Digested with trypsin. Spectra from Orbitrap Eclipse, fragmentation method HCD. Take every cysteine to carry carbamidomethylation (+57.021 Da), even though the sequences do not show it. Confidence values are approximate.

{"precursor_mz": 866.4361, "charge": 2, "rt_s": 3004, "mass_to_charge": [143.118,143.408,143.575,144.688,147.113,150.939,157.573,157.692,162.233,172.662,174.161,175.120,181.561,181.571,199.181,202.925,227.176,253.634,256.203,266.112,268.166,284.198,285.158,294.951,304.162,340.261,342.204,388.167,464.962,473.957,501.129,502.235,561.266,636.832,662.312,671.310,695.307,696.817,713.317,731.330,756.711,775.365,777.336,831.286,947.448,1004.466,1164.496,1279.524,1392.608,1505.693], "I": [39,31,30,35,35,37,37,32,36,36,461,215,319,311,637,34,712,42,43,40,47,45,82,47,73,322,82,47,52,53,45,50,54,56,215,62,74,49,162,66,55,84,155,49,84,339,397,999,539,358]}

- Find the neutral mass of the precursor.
  1730.858 Da, i.e. (m/z − 1.00728) × 2.

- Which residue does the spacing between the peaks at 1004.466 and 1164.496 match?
  gap=160.030; residue=cysteine (C) with carbamidomethylation; residue mass=160.031

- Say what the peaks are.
  175.12 y1
304.16 y2
561.27 y4
662.31 y5
777.34 y6
947.45 y7
1004.47 y8
1164.50 y9
1279.52 y10
1392.61 y11
1505.69 y12
227.18 b2
340.26 b3
199.18 a2
342.20 int(LID)
388.17 int(CGK(ac))
502.24 int(LIDC)
143.12 immonium K(ac)

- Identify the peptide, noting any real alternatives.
  IILIDCGK(ac)DTQEER
Confidence: 0.99
Could also be: none close

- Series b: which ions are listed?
  b2 and b3.

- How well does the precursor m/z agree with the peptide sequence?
  Taking 866.4327 as the calculated m/z, the error equals +3.9 ppm.

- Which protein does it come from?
  ATP-dependent DNA helicase II subunit 2 (YKU80, Q04437), residues 158 to 171.